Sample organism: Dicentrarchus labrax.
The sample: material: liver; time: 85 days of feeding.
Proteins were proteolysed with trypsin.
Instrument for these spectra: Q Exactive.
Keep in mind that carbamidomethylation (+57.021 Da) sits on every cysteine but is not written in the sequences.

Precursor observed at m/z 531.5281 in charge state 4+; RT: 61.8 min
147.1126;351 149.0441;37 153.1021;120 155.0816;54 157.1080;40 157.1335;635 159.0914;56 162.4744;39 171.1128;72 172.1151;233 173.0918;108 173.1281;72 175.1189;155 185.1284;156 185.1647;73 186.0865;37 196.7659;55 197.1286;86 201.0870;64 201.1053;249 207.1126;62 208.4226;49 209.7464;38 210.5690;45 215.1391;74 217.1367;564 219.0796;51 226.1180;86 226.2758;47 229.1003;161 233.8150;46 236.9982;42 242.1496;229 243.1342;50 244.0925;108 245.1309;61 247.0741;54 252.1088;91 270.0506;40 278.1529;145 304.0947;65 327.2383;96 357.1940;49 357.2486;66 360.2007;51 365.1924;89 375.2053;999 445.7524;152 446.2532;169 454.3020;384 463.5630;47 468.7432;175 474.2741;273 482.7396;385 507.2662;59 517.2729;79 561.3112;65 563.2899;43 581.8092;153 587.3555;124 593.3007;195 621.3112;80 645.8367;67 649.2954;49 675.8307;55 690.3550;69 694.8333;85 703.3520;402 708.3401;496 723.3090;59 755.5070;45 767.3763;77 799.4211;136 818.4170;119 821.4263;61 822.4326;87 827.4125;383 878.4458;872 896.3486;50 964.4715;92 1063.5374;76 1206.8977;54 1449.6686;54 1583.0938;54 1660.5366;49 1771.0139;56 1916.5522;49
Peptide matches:
#1 RLYEQHHVVQDMLVPMK | 99%
Modified residues: none
Monoisotopic mass: 2122.0816 Da
Mass error: +0.8 ppm
Intensity explained: 31%
Bond coverage: 12 of 16
Species: Dicentrarchus labrax
Precursor neutral mass: 2122.083 Da
Ion assignments: y1+ 147.11, y2+ 278.15, y3-H2O+ 357.19, y3+ 375.21, y4+ 474.27, b7++ 482.74, b9++ 581.81, y5+ 587.36, b10++ 645.84, b5+ 690.36, b11-NH3++ 694.83, b11++ 703.35, a6+ 799.42, b6+ 827.41, b7+ 964.47, b8+ 1063.54
Probably mixed in: AIGLSNFNAR, charge 2, m/z 531.79; its peaks: y1+ 175.12, b2+ 185.13, b3+ 242.15, y3+ 360.20, y4+ 507.27, y5+ 621.31, y6+ 708.34, y7+ 821.43, y8+ 878.45